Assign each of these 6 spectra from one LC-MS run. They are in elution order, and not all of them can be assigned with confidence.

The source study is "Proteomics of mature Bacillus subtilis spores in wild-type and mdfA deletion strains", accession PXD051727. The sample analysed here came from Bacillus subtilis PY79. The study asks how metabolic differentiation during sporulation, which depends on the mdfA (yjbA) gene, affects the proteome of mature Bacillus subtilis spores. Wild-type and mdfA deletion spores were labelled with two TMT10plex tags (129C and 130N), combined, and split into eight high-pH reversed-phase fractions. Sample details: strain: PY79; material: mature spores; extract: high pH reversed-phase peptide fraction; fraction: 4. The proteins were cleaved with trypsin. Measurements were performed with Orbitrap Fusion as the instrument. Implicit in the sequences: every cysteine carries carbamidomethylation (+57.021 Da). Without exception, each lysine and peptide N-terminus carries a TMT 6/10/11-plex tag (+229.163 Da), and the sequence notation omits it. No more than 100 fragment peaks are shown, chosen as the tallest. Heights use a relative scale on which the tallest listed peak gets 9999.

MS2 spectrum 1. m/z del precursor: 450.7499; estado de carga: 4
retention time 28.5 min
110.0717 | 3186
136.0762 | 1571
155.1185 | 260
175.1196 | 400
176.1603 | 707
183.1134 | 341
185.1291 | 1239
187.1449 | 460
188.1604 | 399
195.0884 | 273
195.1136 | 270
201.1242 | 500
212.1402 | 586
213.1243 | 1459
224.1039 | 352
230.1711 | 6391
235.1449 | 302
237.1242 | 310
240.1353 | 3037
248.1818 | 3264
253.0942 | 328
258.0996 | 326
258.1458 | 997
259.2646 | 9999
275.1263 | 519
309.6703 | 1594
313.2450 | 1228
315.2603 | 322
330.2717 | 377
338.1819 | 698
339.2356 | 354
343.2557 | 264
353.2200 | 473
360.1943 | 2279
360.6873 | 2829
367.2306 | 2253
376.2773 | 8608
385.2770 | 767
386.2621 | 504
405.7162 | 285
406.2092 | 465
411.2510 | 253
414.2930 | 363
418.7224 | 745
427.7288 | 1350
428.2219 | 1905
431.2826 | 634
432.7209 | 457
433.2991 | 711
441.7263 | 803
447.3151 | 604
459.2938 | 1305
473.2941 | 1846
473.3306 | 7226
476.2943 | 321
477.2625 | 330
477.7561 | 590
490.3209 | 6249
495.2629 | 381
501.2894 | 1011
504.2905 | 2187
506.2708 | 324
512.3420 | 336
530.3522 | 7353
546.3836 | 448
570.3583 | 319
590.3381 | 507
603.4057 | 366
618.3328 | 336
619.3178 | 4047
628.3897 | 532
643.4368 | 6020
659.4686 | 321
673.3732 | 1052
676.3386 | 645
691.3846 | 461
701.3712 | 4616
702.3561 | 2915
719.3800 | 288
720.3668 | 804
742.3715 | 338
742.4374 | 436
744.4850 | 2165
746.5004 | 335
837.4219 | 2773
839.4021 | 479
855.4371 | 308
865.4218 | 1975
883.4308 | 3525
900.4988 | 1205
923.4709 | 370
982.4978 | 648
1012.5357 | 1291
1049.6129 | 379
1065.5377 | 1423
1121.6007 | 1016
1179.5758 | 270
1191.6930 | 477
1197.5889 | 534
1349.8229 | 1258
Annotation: 376.2773 = y1 +K, 490.3209 = y2 +N, 603.4057 = y3 +L, 367.2306 = b1 +H, 504.2905 = b2 +H, 619.3178 = b3 +N(+0.98), 720.3668 = b4 +T, 360.6873 = b4(2+), 883.4308 = b5 +Y, 982.4978 = b6 +V, 1197.5889 = b8 +TN, 473.2941 = y2-NH3, 702.3561 = b4-H2O, 865.4218 = b5-H2O, 1065.5377 = b7-H2O, 1179.5758 = b8-H2O, 339.2356 = a1, 476.2943 = a2, 855.4371 = a5, 900.4988 = prec(2+), 110.0717 = Imm-H, 136.0762 = Imm-Y, 230.1711 = tag ion
Best hit: HHN(+0.98)TYVTNLNK
ID confidence: 80%
Other contenders: none
Measured neutral mass: 1798.970 Da

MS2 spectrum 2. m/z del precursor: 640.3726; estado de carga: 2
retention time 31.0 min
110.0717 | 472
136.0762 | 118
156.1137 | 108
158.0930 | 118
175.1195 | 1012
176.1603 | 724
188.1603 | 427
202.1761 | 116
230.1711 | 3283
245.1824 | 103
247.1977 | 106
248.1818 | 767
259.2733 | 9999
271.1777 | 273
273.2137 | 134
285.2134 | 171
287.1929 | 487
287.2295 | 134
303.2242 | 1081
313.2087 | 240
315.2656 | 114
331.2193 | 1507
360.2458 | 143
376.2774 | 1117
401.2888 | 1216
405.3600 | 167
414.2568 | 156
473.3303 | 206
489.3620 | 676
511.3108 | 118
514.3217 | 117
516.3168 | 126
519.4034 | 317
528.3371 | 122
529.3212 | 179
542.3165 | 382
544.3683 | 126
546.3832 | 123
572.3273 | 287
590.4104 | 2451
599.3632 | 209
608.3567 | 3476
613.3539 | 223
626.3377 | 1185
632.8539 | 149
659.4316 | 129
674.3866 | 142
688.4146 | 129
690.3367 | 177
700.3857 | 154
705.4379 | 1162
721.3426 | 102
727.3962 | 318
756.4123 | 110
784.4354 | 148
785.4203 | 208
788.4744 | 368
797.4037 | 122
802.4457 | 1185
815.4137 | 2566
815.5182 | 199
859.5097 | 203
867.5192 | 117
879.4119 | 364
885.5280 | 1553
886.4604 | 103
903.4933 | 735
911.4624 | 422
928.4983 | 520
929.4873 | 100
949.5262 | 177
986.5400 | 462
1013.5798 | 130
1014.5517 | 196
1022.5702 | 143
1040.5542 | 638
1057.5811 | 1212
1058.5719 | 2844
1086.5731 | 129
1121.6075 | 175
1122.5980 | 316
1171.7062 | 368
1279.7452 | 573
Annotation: 376.2774 = y1 +K, 489.3620 = y2 +L, 590.4104 = y3 +T, 705.4379 = y4 +N(+0.98), 949.5262 = y6 +PM(+15.99), 331.2193 = b1 +T, 690.3367 = b4 +PM(+15.99)N(+0.98), 688.4146 = y4-NH3, 788.4744 = y5-CH4SO, 885.5280 = y6-CH4SO, 511.3108 = b3-CH4SO, 626.3377 = b4-CH4SO, 886.4604 = b6-H2O, 303.2242 = a1, 1279.7452 = prec, 230.1711 = tag ion
Best hit: TPM(+15.99)N(+0.98)TLK
ID confidence: 99%
Other contenders: none
Calculated mass: 1278.7259 Da | Precursor mass error: +3.7 ppm | Measured neutral mass: 1278.731 Da

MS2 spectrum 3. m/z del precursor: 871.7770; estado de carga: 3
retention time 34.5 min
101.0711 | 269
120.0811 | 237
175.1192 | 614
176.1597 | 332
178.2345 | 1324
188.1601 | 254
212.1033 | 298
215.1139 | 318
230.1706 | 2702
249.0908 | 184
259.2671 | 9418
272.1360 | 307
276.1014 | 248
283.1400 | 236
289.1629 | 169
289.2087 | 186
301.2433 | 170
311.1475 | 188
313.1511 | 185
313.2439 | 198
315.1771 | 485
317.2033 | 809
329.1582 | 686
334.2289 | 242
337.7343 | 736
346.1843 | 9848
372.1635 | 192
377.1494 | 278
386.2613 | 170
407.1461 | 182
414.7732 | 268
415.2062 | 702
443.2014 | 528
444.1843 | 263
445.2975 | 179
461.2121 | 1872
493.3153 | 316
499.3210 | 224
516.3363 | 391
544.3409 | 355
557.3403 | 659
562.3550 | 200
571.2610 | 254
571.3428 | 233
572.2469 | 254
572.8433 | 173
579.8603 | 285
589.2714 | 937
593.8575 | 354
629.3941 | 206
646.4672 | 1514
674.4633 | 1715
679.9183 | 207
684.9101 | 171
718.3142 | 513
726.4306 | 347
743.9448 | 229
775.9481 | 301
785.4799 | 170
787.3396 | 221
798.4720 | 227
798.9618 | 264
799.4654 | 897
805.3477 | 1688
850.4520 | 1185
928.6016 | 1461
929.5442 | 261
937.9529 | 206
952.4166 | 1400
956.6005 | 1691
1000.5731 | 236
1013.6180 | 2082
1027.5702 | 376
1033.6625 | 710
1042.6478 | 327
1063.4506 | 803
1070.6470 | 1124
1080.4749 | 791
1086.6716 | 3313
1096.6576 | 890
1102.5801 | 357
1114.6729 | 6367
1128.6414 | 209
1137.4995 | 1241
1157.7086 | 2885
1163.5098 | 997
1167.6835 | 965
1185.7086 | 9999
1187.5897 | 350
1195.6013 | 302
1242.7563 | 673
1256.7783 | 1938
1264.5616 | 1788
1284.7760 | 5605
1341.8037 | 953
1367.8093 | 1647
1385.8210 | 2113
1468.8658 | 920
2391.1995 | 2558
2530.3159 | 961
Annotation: 175.1192 = y1 +R, 289.1629 = y3 +GG, 346.1843 = y4 +G, 461.2121 = y5 +N(+0.98), 589.2714 = y6 +Q, 718.3142 = y7 +E, 805.3477 = y8 +S, 952.4166 = y9 +F, 1080.4749 = y10 +Q, 317.2033 = b1 +S, 674.4633 = b2 +K, 337.7343 = b2(2+), 386.2613 = b3(2+) +P, 414.7732 = b4(2+) +G, 956.6005 = b5 +Q, 1013.6180 = b6 +G, 1114.6729 = b7 +T, 1185.7086 = b8 +A, 1284.7760 = b9 +V, 1385.8210 = b10 +T, 215.1139 = y2-NH3, 272.1360 = y3-NH3, 329.1582 = y4-NH3, 444.1843 = y5-NH3, 572.2469 = y6-NH3, 787.3396 = y8-H2O, 1063.4506 = y10-NH3, 1163.5098 = y11-CH4SO, 1264.5616 = y12-CH4SO, 1096.6576 = b7-H2O, 1167.6835 = b8-H2O, 1367.8093 = b10-H2O, 1468.8658 = b11-CH4SO, 289.2087 = a1, 646.4672 = a2, 928.6016 = a5, 1086.6716 = a7, 1157.7086 = a8, 1256.7783 = a9, 249.0908 = TM(+15.99) internal, 276.1014 = M(+15.99)Q internal, 283.1400 = PGQ internal, 377.1494 = TM(+15.99)Q internal, 101.0711 = Imm-Q, 120.0811 = Imm-F, 230.1706 = tag ion
Best hit: SKPGQGTAVTM(+15.99)QFSEQN(+0.98)GGGR as its M+1 isotope
ID confidence: 90%
Other contenders: none
Calculated mass: 2611.3066 Da | Measured neutral mass: 2612.309 Da (M+1 peak)

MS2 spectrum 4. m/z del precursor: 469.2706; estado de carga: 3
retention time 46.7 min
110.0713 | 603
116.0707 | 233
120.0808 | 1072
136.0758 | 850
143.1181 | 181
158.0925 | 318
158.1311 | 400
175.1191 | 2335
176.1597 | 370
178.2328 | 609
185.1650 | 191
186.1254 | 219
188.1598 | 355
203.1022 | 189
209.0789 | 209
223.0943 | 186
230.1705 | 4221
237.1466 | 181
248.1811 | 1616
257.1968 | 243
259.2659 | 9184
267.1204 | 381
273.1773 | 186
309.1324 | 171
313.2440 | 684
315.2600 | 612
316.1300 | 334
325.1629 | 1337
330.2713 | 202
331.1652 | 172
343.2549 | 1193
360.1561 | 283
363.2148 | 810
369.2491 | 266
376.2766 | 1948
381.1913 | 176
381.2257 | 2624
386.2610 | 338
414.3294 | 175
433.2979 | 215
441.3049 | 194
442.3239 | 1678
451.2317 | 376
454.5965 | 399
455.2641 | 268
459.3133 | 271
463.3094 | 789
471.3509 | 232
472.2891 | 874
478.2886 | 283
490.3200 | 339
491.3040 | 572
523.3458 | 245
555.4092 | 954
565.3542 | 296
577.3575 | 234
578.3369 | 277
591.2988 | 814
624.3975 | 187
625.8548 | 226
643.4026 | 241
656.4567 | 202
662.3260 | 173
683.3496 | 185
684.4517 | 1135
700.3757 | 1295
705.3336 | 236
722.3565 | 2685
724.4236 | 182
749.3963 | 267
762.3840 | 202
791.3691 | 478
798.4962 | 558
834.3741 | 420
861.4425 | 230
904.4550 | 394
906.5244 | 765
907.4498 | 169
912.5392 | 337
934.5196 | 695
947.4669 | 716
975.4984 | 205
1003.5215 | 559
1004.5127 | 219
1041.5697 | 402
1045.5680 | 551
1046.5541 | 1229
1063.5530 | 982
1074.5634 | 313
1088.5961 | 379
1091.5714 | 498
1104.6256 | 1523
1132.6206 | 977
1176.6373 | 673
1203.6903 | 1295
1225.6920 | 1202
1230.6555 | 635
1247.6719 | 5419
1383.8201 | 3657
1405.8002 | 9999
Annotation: no ion series assigned
Best hit: no reliable match
Measured neutral mass: 1404.790 Da

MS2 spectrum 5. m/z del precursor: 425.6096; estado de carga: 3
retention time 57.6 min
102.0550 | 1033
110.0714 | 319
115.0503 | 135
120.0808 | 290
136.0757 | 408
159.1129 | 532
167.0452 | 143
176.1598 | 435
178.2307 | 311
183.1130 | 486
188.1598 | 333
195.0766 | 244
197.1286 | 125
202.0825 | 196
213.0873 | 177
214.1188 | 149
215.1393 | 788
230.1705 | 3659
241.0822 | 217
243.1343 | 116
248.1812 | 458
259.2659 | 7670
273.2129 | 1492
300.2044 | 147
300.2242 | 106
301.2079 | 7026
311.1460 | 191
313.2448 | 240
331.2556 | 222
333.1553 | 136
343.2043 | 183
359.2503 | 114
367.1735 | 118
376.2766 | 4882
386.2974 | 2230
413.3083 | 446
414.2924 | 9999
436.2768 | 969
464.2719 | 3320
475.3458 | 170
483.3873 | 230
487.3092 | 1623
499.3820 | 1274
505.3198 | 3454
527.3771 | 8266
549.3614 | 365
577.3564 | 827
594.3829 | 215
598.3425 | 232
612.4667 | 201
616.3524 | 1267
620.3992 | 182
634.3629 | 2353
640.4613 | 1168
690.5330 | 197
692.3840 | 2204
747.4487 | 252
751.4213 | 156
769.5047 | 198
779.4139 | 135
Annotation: 376.2766 = y1 +K, 505.3198 = y2 +E, 634.3629 = y3 +E, 747.4487 = y4 +L, 487.3092 = y6(2+) +IL, 301.2079 = b1 +A, 414.2924 = b2 +I, 527.3771 = b3 +L, 640.4613 = b4 +L, 769.5047 = b5 +E, 359.2503 = y1-NH3, 616.3524 = y3-H2O, 273.2129 = a1, 386.2974 = a2, 499.3820 = a3, 612.4667 = a4, 215.1393 = LE-CO internal, 243.1343 = LE internal, 102.0550 = Imm-E, 230.1705 = tag ion
Best hit: AILLEEK as its M+1 isotope
ID confidence: 99%
Other contenders: none
Calculated mass: 1272.8059 Da | Measured neutral mass: 1273.807 Da (M+1 peak)

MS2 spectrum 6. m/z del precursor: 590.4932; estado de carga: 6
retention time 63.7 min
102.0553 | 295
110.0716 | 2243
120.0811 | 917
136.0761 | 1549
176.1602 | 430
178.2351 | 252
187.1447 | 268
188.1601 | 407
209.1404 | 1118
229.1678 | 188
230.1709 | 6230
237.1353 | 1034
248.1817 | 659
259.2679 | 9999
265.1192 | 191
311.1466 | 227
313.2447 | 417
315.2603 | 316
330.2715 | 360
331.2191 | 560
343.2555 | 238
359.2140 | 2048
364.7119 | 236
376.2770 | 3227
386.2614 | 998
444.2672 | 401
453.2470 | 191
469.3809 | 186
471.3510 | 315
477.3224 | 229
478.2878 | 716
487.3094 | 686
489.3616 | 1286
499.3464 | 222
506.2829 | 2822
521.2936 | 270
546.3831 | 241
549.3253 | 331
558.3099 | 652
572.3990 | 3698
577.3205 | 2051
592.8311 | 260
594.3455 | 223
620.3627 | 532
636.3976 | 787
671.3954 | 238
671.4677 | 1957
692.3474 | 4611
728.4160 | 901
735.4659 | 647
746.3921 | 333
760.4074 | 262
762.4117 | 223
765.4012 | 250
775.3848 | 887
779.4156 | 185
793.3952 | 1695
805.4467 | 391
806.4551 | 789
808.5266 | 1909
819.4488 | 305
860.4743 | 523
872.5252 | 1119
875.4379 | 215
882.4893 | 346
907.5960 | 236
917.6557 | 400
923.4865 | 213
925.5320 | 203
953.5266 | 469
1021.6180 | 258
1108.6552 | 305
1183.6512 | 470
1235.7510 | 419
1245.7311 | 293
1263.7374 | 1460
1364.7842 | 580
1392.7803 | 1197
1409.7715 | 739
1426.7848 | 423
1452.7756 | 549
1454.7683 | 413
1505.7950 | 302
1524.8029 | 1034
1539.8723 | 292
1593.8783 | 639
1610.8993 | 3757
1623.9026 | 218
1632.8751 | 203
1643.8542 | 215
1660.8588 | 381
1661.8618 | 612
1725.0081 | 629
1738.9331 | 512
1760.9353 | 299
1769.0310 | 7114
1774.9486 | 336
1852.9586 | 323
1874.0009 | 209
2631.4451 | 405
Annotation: 376.2770 = y1 +K, 489.3616 = y2 +I, 636.3976 = y3 +M(+15.99), 735.4659 = y4 +V, 872.5252 = y5 +H, 1108.6552 = y7 +HV, 2631.4451 = y16, 359.2140 = b1 +E, 506.2829 = b2 +F, 577.3205 = b3 +A, 692.3474 = b4 +D, 793.3952 = b5 +T, 1263.7374 = b7 +LK, 1392.7803 = b8 +E, 1524.8029 = b20(2+), 471.3510 = y2-H2O, 572.3990 = y3-CH4SO, 671.4677 = y4-CH4SO, 808.5266 = y5-CH4SO, 907.5960 = y6-CH4SO, 775.3848 = b5-H2O, 1245.7311 = b7-H2O, 331.2191 = a1, 478.2878 = a2, 549.3253 = a3, 765.4012 = a5, 1235.7510 = a7, 1364.7842 = a8, 779.4156 = KEYE internal, 102.0553 = Imm-E, 110.0716 = Imm-H, 120.0811 = Imm-F, 136.0761 = Imm-Y, 230.1709 = tag ion
Best hit: EFADTLKEYETKGDNHVHVM(+15.99)IK as its M+1 isotope
ID confidence: 95%
Other contenders: EFADTLKEYETKGDN(+0.98)HVHVM(+15.99)IK 5%
A deamidated peptide is hard to tell from a heavier isotope of the unmodified one.
Calculated mass: 3535.9156 Da | Measured neutral mass: 3536.916 Da (M+1 peak)